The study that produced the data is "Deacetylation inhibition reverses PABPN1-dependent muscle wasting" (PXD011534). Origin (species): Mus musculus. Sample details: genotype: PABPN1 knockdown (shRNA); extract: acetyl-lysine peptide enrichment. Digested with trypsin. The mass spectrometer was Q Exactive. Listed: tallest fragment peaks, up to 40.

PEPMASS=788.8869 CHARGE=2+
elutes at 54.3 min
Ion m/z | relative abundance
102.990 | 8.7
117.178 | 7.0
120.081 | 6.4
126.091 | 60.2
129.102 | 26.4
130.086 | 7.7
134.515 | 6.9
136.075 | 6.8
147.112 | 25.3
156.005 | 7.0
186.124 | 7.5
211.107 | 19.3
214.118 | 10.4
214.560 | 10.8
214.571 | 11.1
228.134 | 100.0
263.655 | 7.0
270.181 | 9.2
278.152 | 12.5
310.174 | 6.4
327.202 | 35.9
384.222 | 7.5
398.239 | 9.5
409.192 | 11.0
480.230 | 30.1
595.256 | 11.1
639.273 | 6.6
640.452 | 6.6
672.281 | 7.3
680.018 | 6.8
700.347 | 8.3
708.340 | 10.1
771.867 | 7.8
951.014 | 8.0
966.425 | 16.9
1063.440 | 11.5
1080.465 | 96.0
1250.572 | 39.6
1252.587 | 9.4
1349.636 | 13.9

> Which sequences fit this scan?
- LNVK[+42.0106]NEELDAMMK (prob. 0.99)

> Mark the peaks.
126.091 = imm K(ac)-17, 129.102 = y1-18, 130.086 = y1-17, 147.112 = y1, 186.124 = internal-NV-28, 211.107 = b2-17, 214.118 = internal-NV, 228.134 = b2, 270.181 = internal-VK[+42.0106], 278.152 = y2, 310.174 = b3-17, 327.202 = b3, 384.222 = internal-NVK[+42.0106], 409.192 = y3, 480.230 = y4, 595.256 = y5, 708.340 = y6, 966.425 = y8, 1063.440 = y9-17, 1080.465 = y9, 1250.572 = y10, 1349.636 = y11

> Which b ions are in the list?
b2 and b3.